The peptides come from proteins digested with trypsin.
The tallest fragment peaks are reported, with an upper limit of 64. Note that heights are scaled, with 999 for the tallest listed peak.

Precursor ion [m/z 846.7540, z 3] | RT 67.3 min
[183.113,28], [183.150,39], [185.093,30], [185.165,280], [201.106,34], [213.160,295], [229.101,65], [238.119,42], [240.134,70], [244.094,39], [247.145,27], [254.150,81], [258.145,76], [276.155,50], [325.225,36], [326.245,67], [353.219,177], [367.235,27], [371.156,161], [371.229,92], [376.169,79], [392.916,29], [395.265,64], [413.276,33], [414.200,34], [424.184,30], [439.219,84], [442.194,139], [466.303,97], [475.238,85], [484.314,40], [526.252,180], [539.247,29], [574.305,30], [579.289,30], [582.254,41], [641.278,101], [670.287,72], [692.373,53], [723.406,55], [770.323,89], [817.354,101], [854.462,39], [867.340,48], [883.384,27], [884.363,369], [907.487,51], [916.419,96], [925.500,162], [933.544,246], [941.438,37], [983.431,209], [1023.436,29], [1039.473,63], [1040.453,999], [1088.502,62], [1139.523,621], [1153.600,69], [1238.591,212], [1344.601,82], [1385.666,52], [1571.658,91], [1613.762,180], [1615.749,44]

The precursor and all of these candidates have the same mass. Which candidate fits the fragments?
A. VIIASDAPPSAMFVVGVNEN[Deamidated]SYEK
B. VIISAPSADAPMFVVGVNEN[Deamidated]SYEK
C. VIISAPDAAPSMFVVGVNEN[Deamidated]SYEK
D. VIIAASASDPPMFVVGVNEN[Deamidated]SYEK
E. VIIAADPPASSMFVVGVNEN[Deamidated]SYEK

Candidate B.

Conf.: 0.99
Fragment ions: 185.093: int PS, 185.165: a2, 201.106: int PM-CO, 213.160: b2, 229.101: int PM, 244.094: int NE, 247.145: int FV, 258.145: y2-H2O, 276.155: y2, 326.245: b3, 371.156: int PSAD, 376.169: int PMF, 395.265: b4-H2O, 413.276: b4, 439.219: y3, 442.194: int PSADA, 466.303: b5-H2O, 475.238: int PMFV, 484.314: b5, 526.252: y4, 539.247: int PSADAP, 574.305: int PMFVV, 641.278: y5, 770.323: y6, 854.462: b9, 867.340: y7-NH3, 884.363: y7, 907.487: b10-H2O, 925.500: b10, 983.431: y8, 1023.436: y9-NH3, 1040.453: y9, 1139.523: y10, 1153.600: b12, 1238.591: y11, 1385.666: y12, 1613.762: y14